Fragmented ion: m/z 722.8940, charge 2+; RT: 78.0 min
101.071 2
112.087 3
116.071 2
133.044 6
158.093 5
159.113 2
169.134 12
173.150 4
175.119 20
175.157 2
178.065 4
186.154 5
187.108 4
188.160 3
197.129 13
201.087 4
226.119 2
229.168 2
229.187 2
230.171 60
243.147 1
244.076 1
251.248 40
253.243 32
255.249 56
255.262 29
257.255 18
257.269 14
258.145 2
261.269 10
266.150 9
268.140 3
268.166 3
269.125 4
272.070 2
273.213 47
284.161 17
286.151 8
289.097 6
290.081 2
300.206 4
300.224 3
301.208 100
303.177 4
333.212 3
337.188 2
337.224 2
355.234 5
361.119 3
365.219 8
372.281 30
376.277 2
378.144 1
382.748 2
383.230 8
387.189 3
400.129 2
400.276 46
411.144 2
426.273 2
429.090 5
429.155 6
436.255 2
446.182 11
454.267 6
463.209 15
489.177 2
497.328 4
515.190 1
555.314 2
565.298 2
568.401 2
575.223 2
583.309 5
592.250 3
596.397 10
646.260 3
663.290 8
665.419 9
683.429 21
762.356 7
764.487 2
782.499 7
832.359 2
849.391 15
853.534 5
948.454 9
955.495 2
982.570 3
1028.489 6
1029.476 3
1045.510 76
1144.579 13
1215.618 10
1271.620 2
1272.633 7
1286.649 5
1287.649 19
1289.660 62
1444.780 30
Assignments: 101.07 imm(Q), 112.09 imm(R-NH3), 133.04 imm(C(cam)), 158.09 y1-NH3, 159.11 int(VS-CO), 169.13 int(VP-CO), 175.12 y1, 187.11 int(VS), 197.13 int(VP), 201.09 int(AE), 230.17 whole tag, 258.15 int(SVA), 266.15 int(PVS-H2O), 272.07 int(EC[Carbamidomethyl]-H2O), 273.21 a1, 284.16 int(PVS), 286.15 y2-NH3, 289.10 int(C[Carbamidomethyl]Q), 290.08 int(EC[Carbamidomethyl]), 301.21 b1, 303.18 y2, 361.12 int(AEC[Carbamidomethyl]), 372.28 a2, 383.23 int(VPVS), 387.19 int(SVAE), 400.28 b2, 446.18 y3-NH3, 454.27 int(PVSVA), 463.21 y3, 489.18 int(AEC[Carbamidomethyl]Q), 497.33 b3, 568.40 a4, 575.22 y4-NH3, 583.31 int(PVSVAE), 592.25 y4, 596.40 b4, 646.26 y5-NH3, 663.29 y5, 665.42 b5-H2O, 683.43 b5, 762.36 y6, 764.49 b6-H2O, 782.50 b6, 832.36 y7-NH3, 849.39 y7, 853.53 b7, 948.45 y8, 982.57 b8, 1028.49 y9-NH3, 1045.51 y9, 1144.58 y10, 1444.78 parent
Top hit: [TMT6plex]-AVPVSVAEC[Carbamidomethyl]QR
Confidence: 99%
Other contenders: none close
Calculated mass: 1443.7707 Da
Precursor mass error: +1.9 ppm
Cleavages seen: 10 of 10
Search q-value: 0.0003
Order not fixed by the main ion series: none

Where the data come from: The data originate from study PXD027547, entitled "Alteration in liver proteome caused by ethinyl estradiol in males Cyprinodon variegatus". The sample under study is from Cyprinodon variegatus. Sample conditions: run type: fraction series; material: liver; sex: male; TMT mix: 5 ethinyl estradiol 100 ng/L pools and 5 solvent control (DMSO) pools; time: 7 days exposure. Protein cleavage by trypsin. Instrument for these spectra: LTQ Orbitrap Elite.